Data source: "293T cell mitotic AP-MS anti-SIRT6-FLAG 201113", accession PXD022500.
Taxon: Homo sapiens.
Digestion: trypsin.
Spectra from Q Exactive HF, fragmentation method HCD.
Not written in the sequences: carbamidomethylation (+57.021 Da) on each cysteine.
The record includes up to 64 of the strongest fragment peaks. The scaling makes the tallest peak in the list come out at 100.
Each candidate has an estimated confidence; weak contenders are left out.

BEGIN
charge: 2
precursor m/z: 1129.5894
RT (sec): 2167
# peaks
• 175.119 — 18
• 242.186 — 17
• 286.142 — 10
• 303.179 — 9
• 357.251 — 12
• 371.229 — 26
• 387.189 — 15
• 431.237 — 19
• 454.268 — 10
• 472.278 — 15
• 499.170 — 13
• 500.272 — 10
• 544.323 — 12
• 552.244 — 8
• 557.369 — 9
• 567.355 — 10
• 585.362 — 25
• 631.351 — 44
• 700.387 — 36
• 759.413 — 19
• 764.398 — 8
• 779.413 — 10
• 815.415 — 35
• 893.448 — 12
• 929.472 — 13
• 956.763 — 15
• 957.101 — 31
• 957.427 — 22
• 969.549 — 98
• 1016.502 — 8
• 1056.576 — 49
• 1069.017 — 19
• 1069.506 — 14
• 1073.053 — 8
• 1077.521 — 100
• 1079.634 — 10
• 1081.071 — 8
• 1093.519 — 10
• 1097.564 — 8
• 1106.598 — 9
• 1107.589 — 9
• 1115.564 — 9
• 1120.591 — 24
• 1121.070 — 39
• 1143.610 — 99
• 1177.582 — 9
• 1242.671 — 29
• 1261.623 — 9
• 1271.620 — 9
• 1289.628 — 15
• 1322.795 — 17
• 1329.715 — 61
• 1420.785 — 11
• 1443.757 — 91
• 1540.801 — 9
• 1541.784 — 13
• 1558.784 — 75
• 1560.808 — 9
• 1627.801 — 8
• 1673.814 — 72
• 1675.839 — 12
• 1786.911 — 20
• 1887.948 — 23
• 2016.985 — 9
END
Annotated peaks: 175.119 y1+; 303.179 y2+; 431.237 y3+; 544.323 y4+; 631.351 y5+; 759.413 y6+; 969.549 y8+; 1056.576 y9+; 1143.610 y10+; 1242.671 y11+; 1329.715 y12+; 1443.757 y13+; 1558.784 y14+; 1673.814 y15+; 1786.911 y16+; 1887.948 y17+; 2016.985 y18+; 1073.053 y19++; 242.186 b2+; 371.229 b3+; 472.278 b4+; 585.362 b5+; 700.387 b6+; 815.415 b7+; 929.472 b8+; 1016.502 b9+; 1115.564 b10+; 1289.628 b12+; 1627.801 b15+; 454.268 b4-H2O+; 567.355 b5-H2O+; 1097.564 b10-H2O+; 1271.620 b12-H2O+; 557.369 a5+; 1261.623 a12+; 1120.591 prec-H2O++; 1121.070 prec-NH3++
First choice: LKETIDN(deam)NSVSSPLQSLQQR, 0.98
PTMs: deamidation on N7
Calculated mass: 2257.1550 Da
Mass error: +4.1 ppm
Cleavages seen: 18 of 19
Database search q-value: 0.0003
Neutral mass: 2257.164 Da
Stretches of unproven order: P13-L14